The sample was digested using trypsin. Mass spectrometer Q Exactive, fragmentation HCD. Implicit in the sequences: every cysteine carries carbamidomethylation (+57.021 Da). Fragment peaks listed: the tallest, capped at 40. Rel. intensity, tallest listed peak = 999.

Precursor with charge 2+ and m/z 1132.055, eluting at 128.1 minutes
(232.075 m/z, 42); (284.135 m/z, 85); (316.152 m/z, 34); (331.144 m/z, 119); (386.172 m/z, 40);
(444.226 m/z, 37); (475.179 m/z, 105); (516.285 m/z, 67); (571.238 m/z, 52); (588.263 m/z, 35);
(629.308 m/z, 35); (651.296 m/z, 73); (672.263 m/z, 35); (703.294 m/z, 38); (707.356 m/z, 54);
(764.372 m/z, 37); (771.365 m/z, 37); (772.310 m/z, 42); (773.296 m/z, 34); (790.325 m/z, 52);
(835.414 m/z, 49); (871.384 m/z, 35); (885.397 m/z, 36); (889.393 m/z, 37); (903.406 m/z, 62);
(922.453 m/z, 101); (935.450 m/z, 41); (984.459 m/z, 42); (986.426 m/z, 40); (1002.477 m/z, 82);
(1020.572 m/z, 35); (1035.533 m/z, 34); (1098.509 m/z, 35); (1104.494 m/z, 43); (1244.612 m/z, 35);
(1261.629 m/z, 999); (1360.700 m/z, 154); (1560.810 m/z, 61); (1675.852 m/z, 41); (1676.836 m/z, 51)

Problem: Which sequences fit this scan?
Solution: IDSSNADSLVPEISALCCLAK
Estimated probability: 99%

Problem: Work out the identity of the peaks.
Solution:
ion	m/z
y5	651.296
y6	764.372
y7	835.414
y8	922.453
y9	1035.533
y11	1261.629
y12	1360.700
y14	1560.810
y15	1675.852
b3	316.152
b6	588.263
b7	703.294
b8	790.325
b9	903.406
b10	1002.477
y11-NH3	1244.612
b6-NH3	571.238
b8-H2O	772.310
b8-NH3	773.296
b9-H2O	885.397
b10-H2O	984.459